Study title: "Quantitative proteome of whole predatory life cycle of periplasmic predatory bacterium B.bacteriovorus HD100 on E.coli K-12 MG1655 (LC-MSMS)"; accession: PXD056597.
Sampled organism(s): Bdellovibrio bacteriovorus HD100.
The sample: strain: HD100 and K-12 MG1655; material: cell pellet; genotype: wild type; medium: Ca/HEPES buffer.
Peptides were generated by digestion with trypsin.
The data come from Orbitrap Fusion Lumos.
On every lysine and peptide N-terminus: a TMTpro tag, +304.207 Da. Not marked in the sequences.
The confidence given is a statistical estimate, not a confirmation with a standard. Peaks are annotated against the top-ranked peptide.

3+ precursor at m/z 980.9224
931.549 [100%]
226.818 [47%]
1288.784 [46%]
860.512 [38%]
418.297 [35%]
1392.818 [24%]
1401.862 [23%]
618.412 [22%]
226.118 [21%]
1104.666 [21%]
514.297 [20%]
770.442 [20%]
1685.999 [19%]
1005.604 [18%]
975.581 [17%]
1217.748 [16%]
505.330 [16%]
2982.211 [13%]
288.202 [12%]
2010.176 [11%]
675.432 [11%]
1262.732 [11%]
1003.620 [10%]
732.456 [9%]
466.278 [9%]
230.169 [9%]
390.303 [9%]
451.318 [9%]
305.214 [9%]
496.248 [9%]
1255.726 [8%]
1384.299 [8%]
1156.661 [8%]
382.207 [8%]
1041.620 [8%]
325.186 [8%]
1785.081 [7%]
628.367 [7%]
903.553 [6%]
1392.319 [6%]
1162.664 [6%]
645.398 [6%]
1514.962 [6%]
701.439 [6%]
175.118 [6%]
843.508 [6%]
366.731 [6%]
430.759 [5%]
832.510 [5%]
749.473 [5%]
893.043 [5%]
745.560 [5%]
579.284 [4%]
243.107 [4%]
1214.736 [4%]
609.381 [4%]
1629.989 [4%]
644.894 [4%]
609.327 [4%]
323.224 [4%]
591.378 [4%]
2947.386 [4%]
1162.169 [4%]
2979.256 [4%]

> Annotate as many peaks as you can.
| m/z | ion |
|---|---|
| 175.118 | y1 |
| 288.202 | y2 |
| 514.297 | y4 |
| 1003.620 | y6 |
| 1104.666 | y7 |
| 1217.748 | y8 |
| 609.381 | y8²⁺ |
| 1288.784 | y9 |
| 644.894 | y9²⁺ |
| 1401.862 | y10 |
| 701.439 | y10²⁺ |
| 1514.962 | y11 |
| 1685.999 | y13 |
| 843.508 | y13²⁺ |
| 1785.081 | y14 |
| 893.043 | y14²⁺ |
| 2010.176 | y16 |
| 1005.604 | y16²⁺ |
| 1162.169 | y20²⁺ |
| 418.297 | b1 |
| 505.330 | b2 |
| 618.412 | b3 |
| 675.432 | b4 |
| 732.456 | b5 |
| 860.512 | b6 |
| 931.549 | b7 |
| 1156.661 | b9 |
| 1255.726 | b10 |
| 749.473 | y11-NH3²⁺ |
| 390.303 | a1 |
| 903.553 | a7 |
| 226.118 | internal PQ |
| 243.107 | internal GGQ |
| 325.186 | internal PQV |
| 382.207 | internal PQVG |
| 496.248 | internal PQVGN |
| 591.378 | internal TGK |
| 305.214 | intact tag |
| 645.398 | y9²⁺ 13C |
| 1162.664 | y20²⁺ 13C |

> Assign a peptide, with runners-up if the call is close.
#1 ISIGGQAPQVGNLIALTGKPELR: 99%

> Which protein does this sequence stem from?
DNA polymerase III subunit epsilon (B9G79_00535, A0A1Z3N3W2), residues 166 to 188.

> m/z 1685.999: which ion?
The ion y13 accounts for m/z 1685.999: the last 13 residues (GNLIALTGKPELR), charge 1+.

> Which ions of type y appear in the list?
y1, y2, y4, y6, y7, y8, y9, y10, y11, y13, y14, y16 and y20.